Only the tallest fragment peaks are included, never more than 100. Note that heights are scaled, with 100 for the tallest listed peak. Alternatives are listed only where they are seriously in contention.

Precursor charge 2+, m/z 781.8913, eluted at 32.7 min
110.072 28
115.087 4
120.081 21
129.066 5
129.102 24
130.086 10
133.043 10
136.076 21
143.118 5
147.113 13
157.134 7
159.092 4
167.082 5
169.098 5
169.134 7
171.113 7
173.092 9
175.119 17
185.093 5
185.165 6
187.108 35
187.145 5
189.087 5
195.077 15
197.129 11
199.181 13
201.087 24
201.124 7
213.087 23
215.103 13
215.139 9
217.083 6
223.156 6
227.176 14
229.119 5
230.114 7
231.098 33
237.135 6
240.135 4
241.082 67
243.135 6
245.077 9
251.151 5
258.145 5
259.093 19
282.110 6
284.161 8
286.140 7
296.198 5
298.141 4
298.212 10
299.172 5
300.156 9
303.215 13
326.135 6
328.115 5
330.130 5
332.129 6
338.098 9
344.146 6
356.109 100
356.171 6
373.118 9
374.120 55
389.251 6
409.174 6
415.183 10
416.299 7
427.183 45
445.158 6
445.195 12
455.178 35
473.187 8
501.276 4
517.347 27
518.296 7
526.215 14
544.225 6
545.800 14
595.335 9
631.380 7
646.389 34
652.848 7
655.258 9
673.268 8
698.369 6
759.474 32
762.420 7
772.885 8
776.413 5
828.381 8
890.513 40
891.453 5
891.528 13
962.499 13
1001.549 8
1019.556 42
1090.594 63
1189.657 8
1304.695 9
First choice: EEDVAEMLETLRK (0.99)
Molecular formula: C65H111N17O25S
Precursor mass error: +1.5 ppm
Share of listed intensity explained: 66%
Backbone bonds with an ion: 11 of 12
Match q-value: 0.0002
Protein: Trigger factor (tig, A0A191W2Z4)
Position in protein: 134-146
Taxon: Vibrio anguillarum
Annotated peaks: 129.102: y(1)-H2O | 130.086: y(1)-NH3 | 143.118: internal VA-CO | 147.113: y(1) | 171.113: internal VA | 173.092: internal AE-CO | 187.108: internal DV-CO | 187.145: internal TL-CO | 197.129: internal TL-H2O | 201.087: internal AE | 215.103: internal DV | 215.139: internal TL | 217.083: internal ED-CO | 231.098: a(2) | 241.082: b(2)-H2O | 243.135: internal LE | 245.077: internal ED | 259.093: b(2) | 286.140: internal DVA | 300.156: internal VAE | 303.215: y(2) | 326.135: internal EDV-H2O | 332.129: internal AEM | 344.146: internal EDV | 356.109: b(3)-H2O | 374.120: b(3) | 415.183: internal EDVA | 416.299: y(3) | 445.195: a(4) | 455.178: b(4)-H2O | 473.187: b(4) | 501.276: y(8)-H2O++ | 517.347: y(4) | 526.215: b(5)-H2O | 544.225: b(5) | 545.800: y(9)++ | 595.335: y(10)++ | 646.389: y(5) | 652.848: y(11)++ | 655.258: b(6)-H2O | 673.268: b(6) | 759.474: y(6) | 772.885: prec-H2O++ | 890.513: y(7) | 1001.549: y(8)-H2O | 1019.556: y(8) | 1090.594: y(9) | 1189.657: y(10) | 1304.695: y(11)

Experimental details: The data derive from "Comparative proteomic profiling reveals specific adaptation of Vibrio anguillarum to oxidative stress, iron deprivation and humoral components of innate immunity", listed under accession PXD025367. Source species: Vibrio anguillarum. Cultures in LB with 2% salt (LBs20) at 25°C harvested at several OD600 values or grown in M9va with salmon serum; pellet and secretome separated, bead homogenization, TCA precipitation, trypsin digestion, nanoLC-MS/MS on Ultimate 3000 with Q Exactive. Enzyme: trypsin. Instrument and fragmentation method: Q Exactive, HCD.